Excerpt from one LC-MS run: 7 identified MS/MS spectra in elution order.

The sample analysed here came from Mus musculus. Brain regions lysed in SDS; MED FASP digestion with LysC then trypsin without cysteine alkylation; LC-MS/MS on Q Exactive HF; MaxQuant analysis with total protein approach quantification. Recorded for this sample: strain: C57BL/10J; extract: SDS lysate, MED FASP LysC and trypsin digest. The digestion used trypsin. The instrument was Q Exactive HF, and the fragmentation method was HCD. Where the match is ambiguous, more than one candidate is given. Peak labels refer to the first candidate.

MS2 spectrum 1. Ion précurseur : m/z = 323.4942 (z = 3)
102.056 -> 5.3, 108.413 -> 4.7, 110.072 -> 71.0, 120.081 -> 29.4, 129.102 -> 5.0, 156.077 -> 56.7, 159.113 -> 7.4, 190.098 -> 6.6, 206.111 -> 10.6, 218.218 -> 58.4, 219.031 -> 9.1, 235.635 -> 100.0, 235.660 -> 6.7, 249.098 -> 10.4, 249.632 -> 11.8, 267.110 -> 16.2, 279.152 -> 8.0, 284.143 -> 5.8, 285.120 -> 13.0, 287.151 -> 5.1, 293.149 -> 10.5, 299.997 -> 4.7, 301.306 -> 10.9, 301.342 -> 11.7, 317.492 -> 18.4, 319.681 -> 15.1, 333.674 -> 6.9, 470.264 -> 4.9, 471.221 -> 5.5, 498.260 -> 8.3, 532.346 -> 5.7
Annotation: y1 at 156.08 | y2 at 285.12 | y4 at 471.22 | b4 at 498.26 | b4++ at 249.63 | b5++ at 293.15 | y2-H2O at 267.11 | b2-NH3 at 287.15 | b5-H2O++ at 284.14 | b6-H2O++ at 333.67 | a4 at 470.26 | precursor-H2O+++ at 317.49 | imm(E) at 102.06 | imm(H) at 110.07 | imm(F) at 120.08
Peptide call: FRGHSVEH
Certainty: very high
Matched intensity: 49%
Measured neutral mass: 967.461 Da

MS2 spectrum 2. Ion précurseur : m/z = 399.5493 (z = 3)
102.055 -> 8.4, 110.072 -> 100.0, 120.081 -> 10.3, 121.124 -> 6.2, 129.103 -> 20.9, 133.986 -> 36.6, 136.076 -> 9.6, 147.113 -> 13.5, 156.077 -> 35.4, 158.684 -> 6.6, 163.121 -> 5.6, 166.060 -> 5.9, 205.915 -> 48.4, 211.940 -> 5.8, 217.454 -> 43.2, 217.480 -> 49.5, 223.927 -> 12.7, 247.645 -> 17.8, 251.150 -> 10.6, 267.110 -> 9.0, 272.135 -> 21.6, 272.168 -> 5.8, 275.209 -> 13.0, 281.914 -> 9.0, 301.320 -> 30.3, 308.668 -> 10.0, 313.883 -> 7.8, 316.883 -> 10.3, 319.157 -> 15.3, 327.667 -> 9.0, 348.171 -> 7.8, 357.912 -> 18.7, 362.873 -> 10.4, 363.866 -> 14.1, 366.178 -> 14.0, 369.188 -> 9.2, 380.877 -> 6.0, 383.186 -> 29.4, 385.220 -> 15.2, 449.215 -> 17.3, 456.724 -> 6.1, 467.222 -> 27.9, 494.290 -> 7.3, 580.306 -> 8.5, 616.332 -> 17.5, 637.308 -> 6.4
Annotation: y1 at 147.11 | y2 at 275.21 | y5 at 616.33 | y5++ at 308.67 | b2 at 251.15 | b3 at 366.18 | b4 at 467.22 | b5 at 580.31 | y1-H2O at 129.10 | b3-H2O at 348.17 | b4-H2O at 449.22 | imm(E) at 102.06 | imm(H) at 110.07
Peptide call: HLDTIPEDKK via the M+1 peak
Certainty: very high
Matched intensity: 33%
Measured neutral mass: 1195.626 Da (M+1 peak)

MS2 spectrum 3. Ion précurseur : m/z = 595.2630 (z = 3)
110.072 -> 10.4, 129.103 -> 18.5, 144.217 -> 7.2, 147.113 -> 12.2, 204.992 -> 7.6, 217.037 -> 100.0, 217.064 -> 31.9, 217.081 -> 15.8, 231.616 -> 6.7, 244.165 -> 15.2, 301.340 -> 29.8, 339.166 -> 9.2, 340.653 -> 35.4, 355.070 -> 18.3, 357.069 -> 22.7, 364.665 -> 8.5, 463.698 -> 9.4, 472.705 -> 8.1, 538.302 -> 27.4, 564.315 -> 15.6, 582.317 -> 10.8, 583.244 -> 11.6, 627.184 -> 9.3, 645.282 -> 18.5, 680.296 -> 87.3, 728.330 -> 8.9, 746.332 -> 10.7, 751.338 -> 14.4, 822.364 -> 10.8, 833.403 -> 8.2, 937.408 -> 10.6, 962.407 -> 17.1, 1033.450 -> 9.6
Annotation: y1 at 147.11 | y2 at 244.17 | y5 at 583.24 | y6 at 680.30 | y6++ at 340.65 | y7 at 751.34 | y8 at 822.36 | y9 at 937.41 | b7 at 645.28 | b8 at 746.33 | b10 at 962.41 | b11 at 1033.45 | y1-H2O at 129.10 | y6-H3PO4 at 582.32 | b8-H2O at 728.33 | b8-H2O++ at 364.67 | b10-H2O++ at 472.71 | internal TD at 217.08
Peptide call: KEGDGSATTDAAPATS[Phospho]PK
Certainty: high
Alternative assignments: KEGDGSATTDAAPAT[Phospho]SPK (very low)
Matched intensity: 51%
Measured neutral mass: 1782.767 Da

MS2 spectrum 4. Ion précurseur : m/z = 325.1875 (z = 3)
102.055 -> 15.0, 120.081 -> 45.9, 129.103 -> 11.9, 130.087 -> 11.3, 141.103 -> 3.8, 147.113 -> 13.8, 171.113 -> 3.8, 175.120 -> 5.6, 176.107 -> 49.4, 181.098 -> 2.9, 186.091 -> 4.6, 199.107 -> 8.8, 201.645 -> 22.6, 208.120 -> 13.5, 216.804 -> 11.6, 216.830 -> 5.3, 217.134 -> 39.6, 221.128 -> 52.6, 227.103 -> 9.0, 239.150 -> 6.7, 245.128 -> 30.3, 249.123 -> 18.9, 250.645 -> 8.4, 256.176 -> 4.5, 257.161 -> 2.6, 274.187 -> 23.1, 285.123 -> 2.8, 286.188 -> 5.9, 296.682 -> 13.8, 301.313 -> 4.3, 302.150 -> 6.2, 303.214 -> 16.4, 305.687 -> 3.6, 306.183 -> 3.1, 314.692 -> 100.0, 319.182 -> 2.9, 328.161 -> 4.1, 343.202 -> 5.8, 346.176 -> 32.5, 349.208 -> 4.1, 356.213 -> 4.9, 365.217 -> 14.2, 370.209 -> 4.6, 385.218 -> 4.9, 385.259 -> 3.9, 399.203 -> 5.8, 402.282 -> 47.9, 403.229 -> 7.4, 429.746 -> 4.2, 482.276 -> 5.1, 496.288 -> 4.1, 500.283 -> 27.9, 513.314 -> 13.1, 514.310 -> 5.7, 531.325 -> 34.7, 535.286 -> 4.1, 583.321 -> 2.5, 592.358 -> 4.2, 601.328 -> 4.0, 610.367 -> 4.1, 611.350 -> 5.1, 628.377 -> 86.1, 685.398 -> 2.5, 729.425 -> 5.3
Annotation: y1 at 147.11 | y2 at 303.21 | y3 at 402.28 | y3++ at 201.65 | y4 at 531.33 | y5 at 628.38 | y5++ at 314.69 | y6 at 729.43 | y6++ at 365.22 | b2 at 245.13 | b3 at 346.18 | y1-H2O at 129.10 | y1-NH3 at 130.09 | y2-NH3 at 286.19 | y3-NH3 at 385.26 | y4-H2O at 513.31 | y4-H2O++ at 257.16 | y5-H2O at 610.37 | y5-NH3 at 611.35 | y5-H2O++ at 305.69 | y5-NH3++ at 306.18 | y6-H2O++ at 356.21 | y7-H2O++ at 429.75 | a2 at 217.13 | precursor-H2O+++ at 319.18 | internal TP-CO at 171.11 | internal TP-H2O at 181.10 | internal TP at 199.11 | internal FT-CO at 221.13 | internal PE at 227.10 | internal FT at 249.12 | internal VR at 256.18 | internal EVR at 385.22 | imm(E) at 102.06 | imm(F) at 120.08
Peptide call: PFTPEVRK
Certainty: very high
Matched intensity: 73%
Measured neutral mass: 972.541 Da

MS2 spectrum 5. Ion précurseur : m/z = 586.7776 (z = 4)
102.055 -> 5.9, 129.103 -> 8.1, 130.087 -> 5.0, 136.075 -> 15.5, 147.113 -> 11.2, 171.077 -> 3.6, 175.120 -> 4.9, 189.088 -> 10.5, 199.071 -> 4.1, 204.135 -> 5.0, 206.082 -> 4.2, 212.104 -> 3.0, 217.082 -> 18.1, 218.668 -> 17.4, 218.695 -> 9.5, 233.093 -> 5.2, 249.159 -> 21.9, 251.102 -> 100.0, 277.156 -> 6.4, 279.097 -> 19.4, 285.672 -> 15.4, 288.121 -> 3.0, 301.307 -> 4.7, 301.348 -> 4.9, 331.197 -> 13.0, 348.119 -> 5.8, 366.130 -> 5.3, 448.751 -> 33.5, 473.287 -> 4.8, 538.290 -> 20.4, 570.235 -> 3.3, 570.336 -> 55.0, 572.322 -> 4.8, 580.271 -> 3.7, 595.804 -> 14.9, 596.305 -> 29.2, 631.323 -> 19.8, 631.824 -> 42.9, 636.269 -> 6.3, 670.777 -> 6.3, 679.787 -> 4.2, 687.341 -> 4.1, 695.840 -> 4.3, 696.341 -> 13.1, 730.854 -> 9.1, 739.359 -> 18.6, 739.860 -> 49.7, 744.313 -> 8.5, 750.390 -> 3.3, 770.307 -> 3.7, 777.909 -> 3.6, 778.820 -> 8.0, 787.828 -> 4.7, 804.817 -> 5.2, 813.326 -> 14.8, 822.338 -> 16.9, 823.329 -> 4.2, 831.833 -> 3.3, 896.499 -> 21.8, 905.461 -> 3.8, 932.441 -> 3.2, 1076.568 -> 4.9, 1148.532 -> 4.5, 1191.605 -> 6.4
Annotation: y1 at 175.12 | y4 at 473.29 | y5 at 570.34 | y5++ at 285.67 | y14++ at 696.34 | b2 at 217.08 | b13++ at 636.27 | b14++ at 679.79 | b15++ at 744.31 | b16++ at 787.83 | y5-NH3++ at 277.16 | y14-H2O++ at 687.34 | b2-H2O at 199.07 | b8-NH3 at 822.34 | b14-H2O++ at 670.78 | b16-H2O++ at 778.82 | a2 at 189.09 | imm(E) at 102.06
Peptide call: N[Deamidated]TQGGHSRNSSGSSESSLPNLAR
Certainty: high
Matched intensity: 25%
Measured neutral mass: 2343.081 Da

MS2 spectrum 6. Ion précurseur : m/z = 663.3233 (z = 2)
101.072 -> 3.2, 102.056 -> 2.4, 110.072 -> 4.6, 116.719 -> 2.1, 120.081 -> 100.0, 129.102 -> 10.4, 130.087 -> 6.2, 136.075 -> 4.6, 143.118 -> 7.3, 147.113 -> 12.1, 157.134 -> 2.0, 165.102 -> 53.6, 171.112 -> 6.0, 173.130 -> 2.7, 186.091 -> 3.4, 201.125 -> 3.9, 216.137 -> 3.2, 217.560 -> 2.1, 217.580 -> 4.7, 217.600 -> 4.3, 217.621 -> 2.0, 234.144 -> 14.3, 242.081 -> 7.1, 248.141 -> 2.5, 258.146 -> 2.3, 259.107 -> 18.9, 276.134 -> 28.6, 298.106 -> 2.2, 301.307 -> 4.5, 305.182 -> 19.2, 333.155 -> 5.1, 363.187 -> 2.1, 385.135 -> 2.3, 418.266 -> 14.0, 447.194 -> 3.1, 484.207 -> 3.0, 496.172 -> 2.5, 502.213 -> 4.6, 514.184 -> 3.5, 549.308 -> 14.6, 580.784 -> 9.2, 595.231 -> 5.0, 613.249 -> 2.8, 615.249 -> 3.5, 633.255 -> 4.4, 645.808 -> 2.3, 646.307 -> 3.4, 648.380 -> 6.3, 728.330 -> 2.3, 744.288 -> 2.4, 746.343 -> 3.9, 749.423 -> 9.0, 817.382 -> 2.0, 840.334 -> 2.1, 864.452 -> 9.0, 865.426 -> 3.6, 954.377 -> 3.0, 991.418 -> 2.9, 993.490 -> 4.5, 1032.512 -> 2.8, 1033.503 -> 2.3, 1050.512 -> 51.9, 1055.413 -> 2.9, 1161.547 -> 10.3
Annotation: y1 at 147.11 | y2 at 234.14 | y3 at 305.18 | y4 at 418.27 | y5 at 549.31 | y6 at 648.38 | y7 at 749.42 | y8 at 864.45 | y9 at 993.49 | y10 at 1050.51 | b2 at 276.13 | b3 at 333.16 | y1-H2O at 129.10 | y1-NH3 at 130.09 | y2-H2O at 216.14 | y10-H2O at 1032.51 | y11-H2O++ at 580.78 | b2-NH3 at 259.11 | a2 at 248.14 | internal TV-CO at 173.13 | internal TV at 201.13 | internal DTVM at 447.19 | imm(Q) at 101.07 | imm(E) at 102.06 | imm(F) at 120.08
Peptide call: FQGEDTVMIASK
Certainty: very high
Matched intensity: 65%
Measured neutral mass: 1324.632 Da

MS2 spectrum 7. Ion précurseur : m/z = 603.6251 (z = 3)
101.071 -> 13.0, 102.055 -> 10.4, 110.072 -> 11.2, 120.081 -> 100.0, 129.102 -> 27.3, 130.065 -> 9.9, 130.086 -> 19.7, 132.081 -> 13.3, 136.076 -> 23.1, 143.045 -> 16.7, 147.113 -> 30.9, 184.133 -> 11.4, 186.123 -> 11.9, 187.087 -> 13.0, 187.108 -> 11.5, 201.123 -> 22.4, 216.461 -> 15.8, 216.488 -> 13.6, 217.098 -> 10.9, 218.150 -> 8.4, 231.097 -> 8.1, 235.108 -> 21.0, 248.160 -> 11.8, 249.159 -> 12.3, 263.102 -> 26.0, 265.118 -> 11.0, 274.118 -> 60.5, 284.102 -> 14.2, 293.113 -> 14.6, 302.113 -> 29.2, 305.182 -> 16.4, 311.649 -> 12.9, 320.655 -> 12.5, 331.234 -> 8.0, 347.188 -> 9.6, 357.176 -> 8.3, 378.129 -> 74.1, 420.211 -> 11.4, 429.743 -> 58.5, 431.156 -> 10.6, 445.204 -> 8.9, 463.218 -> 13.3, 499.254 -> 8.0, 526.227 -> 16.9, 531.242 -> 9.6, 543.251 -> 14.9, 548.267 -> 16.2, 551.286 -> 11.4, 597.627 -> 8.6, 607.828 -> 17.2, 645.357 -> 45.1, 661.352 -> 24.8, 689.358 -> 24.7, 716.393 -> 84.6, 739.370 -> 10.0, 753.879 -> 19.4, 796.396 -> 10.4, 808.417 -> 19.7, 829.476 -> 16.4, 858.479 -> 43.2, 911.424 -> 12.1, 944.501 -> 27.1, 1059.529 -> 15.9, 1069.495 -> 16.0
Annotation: y1 at 147.11 | y2 at 248.16 | y3 at 305.18 | y4 at 420.21 | y5 at 548.27 | y6 at 661.35 | y7 at 808.42 | y8 at 911.42 | y10 at 1069.50 | b4 at 543.25 | b5++ at 320.66 | b6 at 739.37 | b7 at 796.40 | y1-H2O at 129.10 | y1-NH3 at 130.09 | y5-NH3 at 531.24 | b4-NH3 at 526.23 | b5-H2O++ at 311.65 | a1 at 101.07 | internal LQD at 357.18 | imm(E) at 102.06 | imm(F) at 120.08
Peptide call: QEREPVGTCFLQDGTK via the M+1 peak
Certainty: very high
Matched intensity: 32%
Measured neutral mass: 1807.853 Da (M+1 peak)